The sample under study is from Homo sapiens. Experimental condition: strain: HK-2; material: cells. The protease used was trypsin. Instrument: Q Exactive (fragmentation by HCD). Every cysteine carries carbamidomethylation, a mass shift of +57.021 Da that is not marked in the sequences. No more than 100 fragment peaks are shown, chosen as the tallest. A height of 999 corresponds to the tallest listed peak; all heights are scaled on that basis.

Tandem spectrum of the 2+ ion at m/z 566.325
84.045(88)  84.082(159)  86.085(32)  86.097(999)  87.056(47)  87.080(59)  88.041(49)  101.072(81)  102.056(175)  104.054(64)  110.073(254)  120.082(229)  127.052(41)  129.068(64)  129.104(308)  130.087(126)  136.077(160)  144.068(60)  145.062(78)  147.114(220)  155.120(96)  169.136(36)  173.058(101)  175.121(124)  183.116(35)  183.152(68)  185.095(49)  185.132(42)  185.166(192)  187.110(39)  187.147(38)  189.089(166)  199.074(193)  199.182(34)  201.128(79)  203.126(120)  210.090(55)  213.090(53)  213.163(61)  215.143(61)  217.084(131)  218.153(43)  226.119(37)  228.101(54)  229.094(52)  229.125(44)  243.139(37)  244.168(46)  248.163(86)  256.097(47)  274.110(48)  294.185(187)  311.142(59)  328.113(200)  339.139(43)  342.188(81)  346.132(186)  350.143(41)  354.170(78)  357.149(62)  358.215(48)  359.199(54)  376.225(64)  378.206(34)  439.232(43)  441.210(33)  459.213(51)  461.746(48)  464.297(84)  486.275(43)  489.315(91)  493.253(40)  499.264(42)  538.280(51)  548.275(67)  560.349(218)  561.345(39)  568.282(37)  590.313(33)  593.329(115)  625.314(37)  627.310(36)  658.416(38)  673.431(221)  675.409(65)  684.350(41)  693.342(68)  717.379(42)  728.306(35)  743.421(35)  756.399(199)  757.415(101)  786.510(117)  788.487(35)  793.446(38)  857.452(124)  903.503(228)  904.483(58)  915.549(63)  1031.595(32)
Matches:
  DTELLALQTK - 65%
  ESELLALQTK - 30%
Annotated peaks for the leading candidate: y1 at 147.114, y2 at 248.163, y3 at 376.225, y4 at 489.315, y5 at 560.349, y6 at 673.431, y7 at 786.510, y8 at 915.549, b2 at 217.084, b3 at 346.132, b4 at 459.213, y1-H2O at 129.104, y1-NH3 at 130.087, y3-H2O at 358.215, y3-NH3 at 359.199, b2-H2O at 199.074, b3-H2O at 328.113, b4-H2O at 441.210, b6-H2O at 625.314, a1 at 88.041, a2 at 189.089, imm(E-H2O) at 84.045, imm(K-NH3) at 84.082, imm(L/I) at 86.097, imm(Q) at 101.072, imm(E) at 102.056